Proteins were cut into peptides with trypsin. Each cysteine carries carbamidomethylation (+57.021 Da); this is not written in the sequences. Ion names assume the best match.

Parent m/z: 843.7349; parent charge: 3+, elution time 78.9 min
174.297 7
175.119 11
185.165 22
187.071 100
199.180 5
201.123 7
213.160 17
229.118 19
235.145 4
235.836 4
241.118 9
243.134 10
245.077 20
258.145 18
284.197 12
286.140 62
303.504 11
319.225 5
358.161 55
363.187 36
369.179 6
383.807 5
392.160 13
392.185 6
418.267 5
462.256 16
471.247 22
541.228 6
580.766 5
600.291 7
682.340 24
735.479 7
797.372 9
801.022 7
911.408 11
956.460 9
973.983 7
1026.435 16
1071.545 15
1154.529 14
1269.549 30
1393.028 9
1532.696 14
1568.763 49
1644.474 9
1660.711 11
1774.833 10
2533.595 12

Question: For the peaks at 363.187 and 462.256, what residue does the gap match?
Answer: Measured gap 99.069 versus residue mass 99.068: a match to valine (V).

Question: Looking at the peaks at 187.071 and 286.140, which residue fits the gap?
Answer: Between the peaks lies a gap of 99.069, matching valine (V), for which the residue mass is 99.068.

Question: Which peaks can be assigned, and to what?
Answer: 363.187 [y3], 462.256 [y4], 682.340 [y6], 797.372 [y7], 911.408 [y8], 1026.435 [y9], 1154.529 [y10], 1269.549 [y11], 1660.711 [y14], 187.071 [b2], 286.140 [b3], 258.145 [a3], 185.165 [internal VI-CO], 201.123 [internal ID-CO], 213.160 [internal VI], 229.118 [internal ID], 243.134 [internal EL], 245.077 [internal DE], 284.197 [internal AVI], 358.161 [internal IDE], 471.247 [internal IDEL]

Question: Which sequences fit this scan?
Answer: DAVIDELLEYVDKDNDGYVSEK (confidence 0.99)

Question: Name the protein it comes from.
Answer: Reticulocalbin-3 (A0A3Q0KPD3), residues 191 to 212.

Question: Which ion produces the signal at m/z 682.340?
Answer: Peak m/z 682.340 -> y6: the last 6 residues (GYVSEK), charge 1+.

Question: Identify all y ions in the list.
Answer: y3, y4, y6, y7, y8, y9, y10, y11 and y14.

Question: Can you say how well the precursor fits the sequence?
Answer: From the calculated m/z, 843.7341, an error of +0.9 ppm follows.